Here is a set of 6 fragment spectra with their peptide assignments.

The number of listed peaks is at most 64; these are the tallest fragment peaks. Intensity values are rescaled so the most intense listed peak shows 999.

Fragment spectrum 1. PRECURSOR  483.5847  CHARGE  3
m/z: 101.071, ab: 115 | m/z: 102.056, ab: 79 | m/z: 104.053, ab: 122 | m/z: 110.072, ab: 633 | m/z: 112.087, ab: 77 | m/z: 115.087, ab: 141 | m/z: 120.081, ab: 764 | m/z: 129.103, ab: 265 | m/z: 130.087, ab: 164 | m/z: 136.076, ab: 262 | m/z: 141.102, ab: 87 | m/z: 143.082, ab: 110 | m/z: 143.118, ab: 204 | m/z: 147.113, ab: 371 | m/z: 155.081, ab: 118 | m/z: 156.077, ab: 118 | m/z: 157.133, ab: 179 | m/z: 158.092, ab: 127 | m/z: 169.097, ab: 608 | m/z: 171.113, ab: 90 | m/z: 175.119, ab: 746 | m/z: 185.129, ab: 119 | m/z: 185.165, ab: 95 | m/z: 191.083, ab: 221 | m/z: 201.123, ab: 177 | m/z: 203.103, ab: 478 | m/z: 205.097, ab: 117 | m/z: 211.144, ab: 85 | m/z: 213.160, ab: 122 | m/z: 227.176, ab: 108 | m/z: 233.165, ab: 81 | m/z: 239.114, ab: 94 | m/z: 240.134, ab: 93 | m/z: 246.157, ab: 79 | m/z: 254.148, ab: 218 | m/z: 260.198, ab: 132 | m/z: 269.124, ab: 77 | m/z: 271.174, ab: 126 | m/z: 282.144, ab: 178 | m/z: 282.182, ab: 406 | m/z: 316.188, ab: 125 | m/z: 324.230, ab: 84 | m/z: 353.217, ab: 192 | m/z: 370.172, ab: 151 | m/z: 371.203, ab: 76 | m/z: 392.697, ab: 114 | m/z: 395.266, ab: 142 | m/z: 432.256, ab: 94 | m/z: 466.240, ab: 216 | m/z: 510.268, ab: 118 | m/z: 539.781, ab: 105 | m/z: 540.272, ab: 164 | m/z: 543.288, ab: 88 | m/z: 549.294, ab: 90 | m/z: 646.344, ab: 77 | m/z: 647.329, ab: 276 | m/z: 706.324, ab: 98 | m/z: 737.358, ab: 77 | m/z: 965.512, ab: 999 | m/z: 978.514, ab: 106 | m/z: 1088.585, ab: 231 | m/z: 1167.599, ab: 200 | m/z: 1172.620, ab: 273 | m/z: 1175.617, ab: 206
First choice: (-17.03)-QAVAQALHHTAYR
How sure: 90%
Competing matches: none close
PTMs: cyclisation to pyroglutamate on the N-terminus | Molecular formula: C64H97N21O18 | Species: Streptomyces rimosus
Peaks accounted for:
101.071	imm(Q)
110.072	imm(H)
112.087	imm(R-NH3)
136.076	imm(Y)
155.081	a2
158.092	y1-NH3
175.119	y1
254.148	a3
282.144	b3
392.697	y6^2
510.268	y4
539.781	y9-H2O^2
540.272	y9-NH3^2
647.329	y5
1167.599	y10

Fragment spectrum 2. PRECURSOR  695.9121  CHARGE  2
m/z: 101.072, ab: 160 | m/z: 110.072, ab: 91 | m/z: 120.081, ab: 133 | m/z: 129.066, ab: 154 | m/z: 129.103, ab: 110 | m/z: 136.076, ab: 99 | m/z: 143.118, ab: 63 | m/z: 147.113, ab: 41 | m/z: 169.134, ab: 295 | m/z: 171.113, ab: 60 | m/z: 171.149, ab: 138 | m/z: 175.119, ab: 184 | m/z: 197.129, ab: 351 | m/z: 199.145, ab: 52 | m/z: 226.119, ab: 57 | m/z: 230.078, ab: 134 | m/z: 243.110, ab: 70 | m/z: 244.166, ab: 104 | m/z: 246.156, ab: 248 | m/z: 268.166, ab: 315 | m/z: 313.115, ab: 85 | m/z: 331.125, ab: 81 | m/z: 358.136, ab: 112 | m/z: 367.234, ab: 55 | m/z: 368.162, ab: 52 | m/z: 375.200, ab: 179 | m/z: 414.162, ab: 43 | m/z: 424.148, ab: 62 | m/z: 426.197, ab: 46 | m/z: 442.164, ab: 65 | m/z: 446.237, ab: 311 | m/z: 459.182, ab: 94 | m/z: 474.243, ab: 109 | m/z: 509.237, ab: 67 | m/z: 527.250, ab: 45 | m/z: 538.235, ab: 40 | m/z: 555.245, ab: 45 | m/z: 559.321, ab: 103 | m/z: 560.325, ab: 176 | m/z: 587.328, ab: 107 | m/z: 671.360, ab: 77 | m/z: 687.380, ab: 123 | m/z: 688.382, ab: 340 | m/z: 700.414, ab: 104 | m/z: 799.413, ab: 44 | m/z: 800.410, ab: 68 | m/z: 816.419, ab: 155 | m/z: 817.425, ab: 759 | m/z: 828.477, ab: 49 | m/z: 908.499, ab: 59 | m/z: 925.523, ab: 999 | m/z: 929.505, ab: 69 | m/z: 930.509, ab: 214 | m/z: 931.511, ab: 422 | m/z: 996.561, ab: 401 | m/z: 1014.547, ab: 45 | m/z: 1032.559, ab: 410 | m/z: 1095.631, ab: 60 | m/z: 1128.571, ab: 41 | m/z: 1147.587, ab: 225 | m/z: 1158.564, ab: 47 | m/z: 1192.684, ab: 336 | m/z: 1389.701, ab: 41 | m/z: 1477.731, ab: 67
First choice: VVPVAPQLLGNGAR
How sure: 99%
Competing matches: none close
PTMs: none | Molecular formula: C62H107N19O17 | Species: Streptomyces rimosus
Peaks accounted for:
101.072	imm(Q)
171.149	a2
175.119	y1
199.145	b2
243.110	int NGA
246.156	y2
268.166	int PVA
367.234	int VPVA
474.243	y5
587.328	y6
700.414	y7
828.477	y8
908.499	y9-NH3
925.523	y9
996.561	y10
1095.631	y11
1192.684	y12

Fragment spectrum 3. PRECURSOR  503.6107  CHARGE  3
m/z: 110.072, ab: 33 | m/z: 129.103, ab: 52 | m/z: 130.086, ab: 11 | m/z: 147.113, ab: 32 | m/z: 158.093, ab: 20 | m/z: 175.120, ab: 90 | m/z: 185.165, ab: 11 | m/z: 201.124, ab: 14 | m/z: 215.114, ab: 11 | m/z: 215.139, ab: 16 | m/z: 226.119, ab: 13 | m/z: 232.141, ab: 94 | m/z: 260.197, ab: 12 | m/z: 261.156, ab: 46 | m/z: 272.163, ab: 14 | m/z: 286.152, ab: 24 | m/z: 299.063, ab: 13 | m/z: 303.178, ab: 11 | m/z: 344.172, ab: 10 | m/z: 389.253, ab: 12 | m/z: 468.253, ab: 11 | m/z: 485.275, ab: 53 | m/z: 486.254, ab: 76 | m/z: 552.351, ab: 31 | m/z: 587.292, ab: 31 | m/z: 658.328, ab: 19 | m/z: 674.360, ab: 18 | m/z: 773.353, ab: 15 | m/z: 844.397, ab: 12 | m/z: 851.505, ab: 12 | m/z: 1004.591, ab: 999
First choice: KPLNVLADATSSHR
How sure: 90%
Competing matches: none close
PTMs: none | Molecular formula: C64H109N21O21 | Species: Streptomyces rimosus
Peaks accounted for:
110.072	imm(H)
158.093	y1-NH3
175.120	y1
552.351	b5
587.292	y5
658.328	y6
773.353	y7
844.397	y8
851.505	b8

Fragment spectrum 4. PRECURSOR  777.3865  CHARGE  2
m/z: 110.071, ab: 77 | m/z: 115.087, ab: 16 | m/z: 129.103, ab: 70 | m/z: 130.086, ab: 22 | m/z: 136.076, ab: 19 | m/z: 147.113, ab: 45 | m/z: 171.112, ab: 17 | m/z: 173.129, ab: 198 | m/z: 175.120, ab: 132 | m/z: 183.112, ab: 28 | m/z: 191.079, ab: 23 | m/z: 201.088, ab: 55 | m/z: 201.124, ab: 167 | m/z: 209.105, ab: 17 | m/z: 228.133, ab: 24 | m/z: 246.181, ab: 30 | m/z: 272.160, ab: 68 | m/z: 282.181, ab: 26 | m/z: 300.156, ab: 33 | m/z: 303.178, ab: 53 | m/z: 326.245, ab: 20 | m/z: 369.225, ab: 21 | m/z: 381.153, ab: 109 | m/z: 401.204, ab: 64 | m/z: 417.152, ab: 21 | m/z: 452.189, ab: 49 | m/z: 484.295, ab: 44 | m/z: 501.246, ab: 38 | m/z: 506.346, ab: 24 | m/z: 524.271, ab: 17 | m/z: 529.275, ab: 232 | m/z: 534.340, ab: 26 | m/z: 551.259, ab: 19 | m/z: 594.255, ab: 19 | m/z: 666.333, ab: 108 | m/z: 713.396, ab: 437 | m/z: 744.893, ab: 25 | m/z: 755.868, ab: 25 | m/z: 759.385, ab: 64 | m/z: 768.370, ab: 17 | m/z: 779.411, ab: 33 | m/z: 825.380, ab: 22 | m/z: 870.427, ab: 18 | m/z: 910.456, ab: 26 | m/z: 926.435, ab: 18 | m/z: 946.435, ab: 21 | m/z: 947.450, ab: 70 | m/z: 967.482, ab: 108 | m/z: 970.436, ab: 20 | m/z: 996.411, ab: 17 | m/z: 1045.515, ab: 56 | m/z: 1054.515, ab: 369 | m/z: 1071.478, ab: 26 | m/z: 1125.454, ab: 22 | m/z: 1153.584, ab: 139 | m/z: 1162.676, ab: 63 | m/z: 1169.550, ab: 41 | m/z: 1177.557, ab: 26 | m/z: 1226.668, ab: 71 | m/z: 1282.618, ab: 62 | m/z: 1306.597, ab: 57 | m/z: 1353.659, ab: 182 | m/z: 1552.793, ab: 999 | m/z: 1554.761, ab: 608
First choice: TVAEVSGMLHPQER
How sure: 90%
Competing matches: none close
PTMs: none | Molecular formula: C65H108N20O22S | Species: Streptomyces rimosus
Peaks accounted for:
110.071	imm(H)
173.129	a2
175.120	y1
183.112	b2-H2O
201.124	b2
272.160	b3
300.156	int VAE
401.204	b4
529.275	y4
666.333	y5
779.411	y6
910.456	y7
967.482	y8
1054.515	y9
1153.584	y10
1282.618	y11
1353.659	y12

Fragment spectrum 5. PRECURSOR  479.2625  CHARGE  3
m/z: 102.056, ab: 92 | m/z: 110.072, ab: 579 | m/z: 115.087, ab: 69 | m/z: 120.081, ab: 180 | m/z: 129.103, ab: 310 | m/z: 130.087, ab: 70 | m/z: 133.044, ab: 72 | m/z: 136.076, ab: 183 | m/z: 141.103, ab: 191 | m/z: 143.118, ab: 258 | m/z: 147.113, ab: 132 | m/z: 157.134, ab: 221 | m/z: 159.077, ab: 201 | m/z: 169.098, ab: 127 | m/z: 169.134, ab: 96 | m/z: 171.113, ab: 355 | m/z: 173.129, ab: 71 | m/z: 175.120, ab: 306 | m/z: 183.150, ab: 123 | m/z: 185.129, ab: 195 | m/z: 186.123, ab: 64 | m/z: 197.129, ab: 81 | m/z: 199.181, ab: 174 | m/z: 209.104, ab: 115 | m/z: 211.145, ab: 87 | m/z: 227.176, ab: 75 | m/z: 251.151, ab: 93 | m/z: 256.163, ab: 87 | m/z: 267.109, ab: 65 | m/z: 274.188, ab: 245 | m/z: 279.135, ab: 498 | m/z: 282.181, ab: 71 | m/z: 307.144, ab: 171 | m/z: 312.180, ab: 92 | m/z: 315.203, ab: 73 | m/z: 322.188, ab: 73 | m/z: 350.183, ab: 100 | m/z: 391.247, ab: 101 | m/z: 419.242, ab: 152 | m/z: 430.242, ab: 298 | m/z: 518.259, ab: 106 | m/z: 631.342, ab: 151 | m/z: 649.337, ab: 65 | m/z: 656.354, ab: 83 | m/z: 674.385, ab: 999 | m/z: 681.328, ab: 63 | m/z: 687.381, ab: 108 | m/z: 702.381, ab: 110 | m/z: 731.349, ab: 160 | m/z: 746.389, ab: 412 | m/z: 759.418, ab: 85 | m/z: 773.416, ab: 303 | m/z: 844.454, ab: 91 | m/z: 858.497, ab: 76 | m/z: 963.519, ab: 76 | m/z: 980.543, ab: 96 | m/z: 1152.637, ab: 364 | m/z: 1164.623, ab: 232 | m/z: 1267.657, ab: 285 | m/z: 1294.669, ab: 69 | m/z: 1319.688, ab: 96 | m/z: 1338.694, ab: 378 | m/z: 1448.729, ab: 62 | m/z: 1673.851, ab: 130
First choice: TGLPLAHPTAAVC(+57.02)K
How sure: 90%
Competing matches: none close
PTMs: carbamidomethylation on C13 | Molecular formula: C63H106N18O18S | Species: Streptomyces rimosus
Peaks accounted for:
110.072	imm(H)
129.103	y1-H2O
130.087	y1-NH3
133.044	imm(C(cam))
147.113	y1
159.077	b2
307.144	y2
649.337	y6
746.389	y7
1164.623	y11

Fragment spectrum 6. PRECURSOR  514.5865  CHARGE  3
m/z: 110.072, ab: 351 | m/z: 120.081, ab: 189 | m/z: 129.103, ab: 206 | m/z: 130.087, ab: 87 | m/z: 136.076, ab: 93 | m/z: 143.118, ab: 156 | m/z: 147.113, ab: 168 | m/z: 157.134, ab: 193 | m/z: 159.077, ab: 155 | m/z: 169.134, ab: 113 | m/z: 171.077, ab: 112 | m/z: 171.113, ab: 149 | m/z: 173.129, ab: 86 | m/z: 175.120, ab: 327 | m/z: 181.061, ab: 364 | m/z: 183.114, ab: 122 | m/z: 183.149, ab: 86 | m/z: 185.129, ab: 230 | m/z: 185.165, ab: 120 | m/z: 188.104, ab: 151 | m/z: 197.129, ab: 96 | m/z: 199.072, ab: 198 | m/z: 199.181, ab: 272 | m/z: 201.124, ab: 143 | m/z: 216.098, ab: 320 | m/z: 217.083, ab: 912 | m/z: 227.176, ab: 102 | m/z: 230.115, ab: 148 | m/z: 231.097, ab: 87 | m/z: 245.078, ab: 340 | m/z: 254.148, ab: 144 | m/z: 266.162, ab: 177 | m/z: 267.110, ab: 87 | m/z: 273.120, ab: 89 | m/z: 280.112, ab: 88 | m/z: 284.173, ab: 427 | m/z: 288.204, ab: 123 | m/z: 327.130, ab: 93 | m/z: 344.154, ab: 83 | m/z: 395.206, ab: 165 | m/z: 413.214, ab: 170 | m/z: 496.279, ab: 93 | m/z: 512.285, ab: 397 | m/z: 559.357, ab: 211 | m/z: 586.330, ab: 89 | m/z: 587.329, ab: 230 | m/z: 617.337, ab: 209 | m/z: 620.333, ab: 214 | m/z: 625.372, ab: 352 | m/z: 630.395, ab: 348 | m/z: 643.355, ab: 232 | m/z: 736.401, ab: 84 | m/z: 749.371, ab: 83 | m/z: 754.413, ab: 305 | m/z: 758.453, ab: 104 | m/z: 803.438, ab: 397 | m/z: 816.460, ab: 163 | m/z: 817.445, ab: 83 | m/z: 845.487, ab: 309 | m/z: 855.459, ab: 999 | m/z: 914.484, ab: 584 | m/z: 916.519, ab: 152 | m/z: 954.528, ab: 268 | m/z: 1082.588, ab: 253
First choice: DENTGAVTEIVEHK
How sure: 99%
Competing matches: none close
PTMs: none | Molecular formula: C64H104N18O26 | Species: Streptomyces rimosus
Peaks accounted for:
110.072	imm(H)
129.103	y1-H2O
130.087	y1-NH3
147.113	y1
217.083	a2
230.115	int TGA
245.078	b2
266.162	y2-H2O
273.120	int NTG
284.173	y2
395.206	y3-H2O
413.214	y3
512.285	y4
625.372	y5
736.401	y6-H2O
754.413	y6
855.459	y7
954.528	y8
1082.588	y10

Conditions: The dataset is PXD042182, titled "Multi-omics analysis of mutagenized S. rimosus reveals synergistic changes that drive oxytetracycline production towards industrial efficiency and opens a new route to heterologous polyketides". Biological source: Streptomyces rimosus subsp. rimosus. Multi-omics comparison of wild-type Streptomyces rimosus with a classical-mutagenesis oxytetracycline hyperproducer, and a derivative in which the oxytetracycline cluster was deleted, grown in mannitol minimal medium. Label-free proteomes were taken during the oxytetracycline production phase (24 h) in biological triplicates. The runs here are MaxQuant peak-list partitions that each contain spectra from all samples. Protease: trypsin. Measurements were performed with Q Exactive HF as the instrument. Fragments with a clear isotope pattern were recalculated as singly charged ions.